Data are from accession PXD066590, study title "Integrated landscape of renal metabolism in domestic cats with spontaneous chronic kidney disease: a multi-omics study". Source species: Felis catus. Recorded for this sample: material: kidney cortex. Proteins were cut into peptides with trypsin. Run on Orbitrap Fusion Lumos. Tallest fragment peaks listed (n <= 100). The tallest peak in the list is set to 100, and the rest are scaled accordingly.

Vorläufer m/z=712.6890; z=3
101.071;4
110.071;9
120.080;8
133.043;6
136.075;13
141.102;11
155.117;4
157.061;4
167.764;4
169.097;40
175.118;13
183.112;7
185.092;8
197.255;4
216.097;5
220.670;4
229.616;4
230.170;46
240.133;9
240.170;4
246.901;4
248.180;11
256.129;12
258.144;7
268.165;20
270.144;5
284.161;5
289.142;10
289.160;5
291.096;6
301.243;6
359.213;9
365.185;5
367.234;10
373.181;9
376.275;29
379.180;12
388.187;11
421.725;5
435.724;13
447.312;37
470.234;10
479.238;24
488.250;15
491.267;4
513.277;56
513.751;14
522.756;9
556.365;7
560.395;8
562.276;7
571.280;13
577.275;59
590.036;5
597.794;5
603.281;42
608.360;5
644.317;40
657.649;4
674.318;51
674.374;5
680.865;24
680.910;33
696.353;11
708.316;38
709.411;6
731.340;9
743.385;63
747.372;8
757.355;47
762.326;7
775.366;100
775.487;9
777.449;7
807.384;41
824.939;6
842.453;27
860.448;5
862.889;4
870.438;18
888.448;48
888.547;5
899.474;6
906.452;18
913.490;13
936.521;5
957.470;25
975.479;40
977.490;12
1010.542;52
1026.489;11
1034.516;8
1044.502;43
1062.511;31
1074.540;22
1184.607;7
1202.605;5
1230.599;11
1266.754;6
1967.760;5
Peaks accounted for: 175.118 -> y1 +R, 577.275 -> y5, 289.142 -> y5 2+, 708.316 -> y6 +M, 807.384 -> y7 +V, 906.452 -> y8 +V, 977.490 -> y9 +A, 1074.540 -> y10 +P, 359.213 -> b1 +(tmt)-E, 488.250 -> b2 +E, 603.281 -> b3 +D, 674.318 -> b4 +A, 775.366 -> b5 +T, 888.448 -> b6 +L, 975.479 -> b7 +S, 1062.511 -> b8 +S, 1230.599 -> b10 +PA, 513.277 -> y5-CH4SO, 644.317 -> y6-CH4SO, 743.385 -> y7-CH4SO, 842.453 -> y8-CH4SO, 913.490 -> y9-CH4SO, 1010.542 -> y10-CH4SO, 1184.607 -> y12-CH4SO, 757.355 -> b5-H2O, 870.438 -> b6-H2O, 957.470 -> b7-H2O, 1044.502 -> b8-H2O, 747.372 -> a5, 1034.516 -> a8, 1202.605 -> a10, 141.102 -> internal-PA-CO, 169.097 -> internal-PA, 185.092 -> internal-SP, 256.129 -> internal-SPA, 268.165 -> internal-PAV, 367.234 -> internal-PAVV, 230.170 -> intact tag
Best candidate: (tmt)-EEDATLSSPAVVMPTM(ox)GR [confident, 99%]
Theoretical neutral mass: 2135.0441 Da | Precursor error: +0.5 ppm | Explained intensity: 67% | Backbone bonds with an ion: 14 of 17 | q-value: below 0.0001 | Organism: Felis catus | Precursor neutral mass: 2135.045 Da | Stretches of unproven order: P14-G17